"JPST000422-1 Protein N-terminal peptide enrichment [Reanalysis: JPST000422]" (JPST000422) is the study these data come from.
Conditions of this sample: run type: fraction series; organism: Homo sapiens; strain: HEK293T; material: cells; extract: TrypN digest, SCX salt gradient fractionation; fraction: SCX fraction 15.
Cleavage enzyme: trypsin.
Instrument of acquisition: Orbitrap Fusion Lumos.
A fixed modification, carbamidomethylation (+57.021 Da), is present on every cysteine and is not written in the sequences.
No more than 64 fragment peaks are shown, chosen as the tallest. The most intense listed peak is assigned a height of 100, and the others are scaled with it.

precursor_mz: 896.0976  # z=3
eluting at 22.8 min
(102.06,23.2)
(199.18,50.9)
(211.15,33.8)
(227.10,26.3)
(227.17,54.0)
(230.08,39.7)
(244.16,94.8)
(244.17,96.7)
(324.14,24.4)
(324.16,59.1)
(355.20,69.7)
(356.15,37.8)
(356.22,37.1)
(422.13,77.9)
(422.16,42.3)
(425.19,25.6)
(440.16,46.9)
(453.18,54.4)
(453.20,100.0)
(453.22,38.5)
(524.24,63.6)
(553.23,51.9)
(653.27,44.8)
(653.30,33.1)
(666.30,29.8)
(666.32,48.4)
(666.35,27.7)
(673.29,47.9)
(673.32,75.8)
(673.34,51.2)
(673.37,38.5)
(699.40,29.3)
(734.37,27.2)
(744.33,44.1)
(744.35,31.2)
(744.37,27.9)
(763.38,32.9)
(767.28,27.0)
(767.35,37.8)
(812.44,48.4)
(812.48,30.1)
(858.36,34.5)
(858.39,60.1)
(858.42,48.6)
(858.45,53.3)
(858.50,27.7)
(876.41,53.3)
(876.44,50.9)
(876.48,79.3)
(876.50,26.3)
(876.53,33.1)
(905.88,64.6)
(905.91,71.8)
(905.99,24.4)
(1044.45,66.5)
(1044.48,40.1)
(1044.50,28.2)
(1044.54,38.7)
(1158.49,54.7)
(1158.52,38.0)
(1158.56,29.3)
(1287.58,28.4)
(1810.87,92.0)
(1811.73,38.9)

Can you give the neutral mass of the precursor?
From (m/z − 1.00728) × 3 we get 2685.271 Da.

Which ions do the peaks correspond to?
mz,ion
244.17,y2 +PK
673.32,y6
744.35,y7 +A
858.39,y8 +N
1044.45,y10 +GE
1158.52,y11 +N
1287.58,y12 +E
744.33,y14 2+ +EA
905.88,y17 2+ +PPE
227.17,b2 +LL
356.22,b3 +E
666.32,b5 +YM(ox)
763.38,b6 +P
876.44,b7 +L
355.20,y3-H2O
858.45,b7-H2O
1810.87,b16-H2O
199.18,a2
356.15,PEE internal
440.16,EYM(ox) internal
453.20,PPEE internal
524.24,PPEEA internal
553.23,LEYM(ox) internal
102.06,E immonium

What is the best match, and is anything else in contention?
{"LLEYM(ox)PLPPEEAENGENAGNEEPK": 0.99}

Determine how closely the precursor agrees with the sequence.
The mass error is +22.1 ppm, as the calculated m/z is 896.0778.

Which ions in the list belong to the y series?
y2, y6, y7, y8, y10, y11, y12, y14 and y17.

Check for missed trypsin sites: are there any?
Count: 0.